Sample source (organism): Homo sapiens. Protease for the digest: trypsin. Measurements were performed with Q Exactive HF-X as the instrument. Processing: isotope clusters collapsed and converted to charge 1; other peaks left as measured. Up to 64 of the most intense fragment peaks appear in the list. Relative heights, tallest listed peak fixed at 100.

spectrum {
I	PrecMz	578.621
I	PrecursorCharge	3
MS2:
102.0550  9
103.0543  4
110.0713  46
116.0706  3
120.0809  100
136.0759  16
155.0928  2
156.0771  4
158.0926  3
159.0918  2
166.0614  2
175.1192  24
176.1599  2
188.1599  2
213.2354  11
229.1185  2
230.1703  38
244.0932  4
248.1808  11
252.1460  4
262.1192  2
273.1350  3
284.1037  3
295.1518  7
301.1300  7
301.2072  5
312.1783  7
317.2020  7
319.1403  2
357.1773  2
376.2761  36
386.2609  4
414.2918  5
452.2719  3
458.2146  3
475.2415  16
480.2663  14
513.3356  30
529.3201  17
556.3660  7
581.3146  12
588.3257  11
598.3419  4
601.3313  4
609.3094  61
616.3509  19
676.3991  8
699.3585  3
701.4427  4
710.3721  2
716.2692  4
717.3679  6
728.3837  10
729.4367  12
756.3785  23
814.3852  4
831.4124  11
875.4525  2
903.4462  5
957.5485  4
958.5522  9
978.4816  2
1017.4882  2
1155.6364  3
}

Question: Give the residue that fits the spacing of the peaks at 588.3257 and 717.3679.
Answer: Here the gap is 129.0422, a match for glutamate (E) with its residue mass of 129.0426.

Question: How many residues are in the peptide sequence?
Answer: 11 residues in total.

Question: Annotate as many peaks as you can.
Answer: {"102.0550": "immonium E", "110.0713": "immonium H", "120.0809": "immonium F", "136.0759": "immonium Y", "158.0926": "y1-NH3", "175.1192": "y1", "230.1703": "cleaved tag", "244.0932": "internal NE", "262.1192": "internal FN", "273.1350": "internal YH-CO", "295.1518": "y2-NH3", "301.1300": "internal YH", "312.1783": "y2", "317.2020": "b1", "357.1773": "internal NEL", "452.2719": "a2", "458.2146": "y3-NH3", "475.2415": "y3", "480.2663": "b2", "581.3146": "a3", "588.3257": "y4", "609.3094": "b3", "699.3585": "y5-H2O", "717.3679": "y5", "728.3837": "a4", "756.3785": "b4", "814.3852": "y6-NH3", "831.4124": "y6", "875.4525": "a5", "903.4462": "b5", "978.4816": "y7", "1017.4882": "b6"}

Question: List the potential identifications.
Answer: [TMT6plex]-SYEFFNELYHR 0.99

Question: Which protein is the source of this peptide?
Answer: DnaJ homolog subfamily C member 13 (DNAJC13, O75165), residues 850 to 860.

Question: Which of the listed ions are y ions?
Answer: y1, y2, y3, y4, y5, y6 and y7.

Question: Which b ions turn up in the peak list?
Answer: b1, b2, b3, b4, b5 and b6.

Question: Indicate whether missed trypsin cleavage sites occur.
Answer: Zero missed sites.